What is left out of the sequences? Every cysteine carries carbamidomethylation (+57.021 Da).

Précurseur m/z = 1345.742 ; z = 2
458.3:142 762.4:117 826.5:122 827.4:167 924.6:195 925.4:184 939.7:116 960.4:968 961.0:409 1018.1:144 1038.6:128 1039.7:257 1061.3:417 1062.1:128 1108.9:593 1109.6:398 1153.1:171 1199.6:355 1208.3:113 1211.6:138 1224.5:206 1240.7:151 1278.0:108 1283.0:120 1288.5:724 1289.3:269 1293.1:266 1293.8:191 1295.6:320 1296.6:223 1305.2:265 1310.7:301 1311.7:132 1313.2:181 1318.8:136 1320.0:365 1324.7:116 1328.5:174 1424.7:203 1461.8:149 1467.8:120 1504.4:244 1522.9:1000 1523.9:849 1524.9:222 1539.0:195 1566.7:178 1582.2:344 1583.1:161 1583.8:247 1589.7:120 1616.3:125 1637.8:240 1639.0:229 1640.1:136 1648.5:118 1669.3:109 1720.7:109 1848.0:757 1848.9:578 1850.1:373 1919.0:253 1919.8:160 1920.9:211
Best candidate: DLLVESDAPLDVQAWVLRPDVVIK
Reliability: low, 50%
Competing matches: DLLVESDAPLDVQAWVLRPDVVLK (low, 50%)
The sequence fits with Ile and with Leu.
Fragment matches (best match):
ion	m/z
y4	458.3
y7	826.5
y16^2	924.6
y17^2	960.4
y9	1038.6
y19^2	1061.3
y10	1224.5
y23^2	1288.5
y11	1295.6
y11 iso1	1296.6
y13	1522.9
y13 iso1	1523.9
y14	1637.8
y14 iso1	1639.0
y16	1848.0
y16 iso1	1848.9
y17	1919.0
y17 iso1	1919.8

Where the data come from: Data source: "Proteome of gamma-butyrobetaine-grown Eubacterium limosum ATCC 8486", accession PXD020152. The analysed material came from Eubacterium limosum. Protein digestion was performed with trypsin. The experiment used Orbitrap Fusion as its mass spectrometer. The fragment scans are low resolution (about ±0.5 m/z).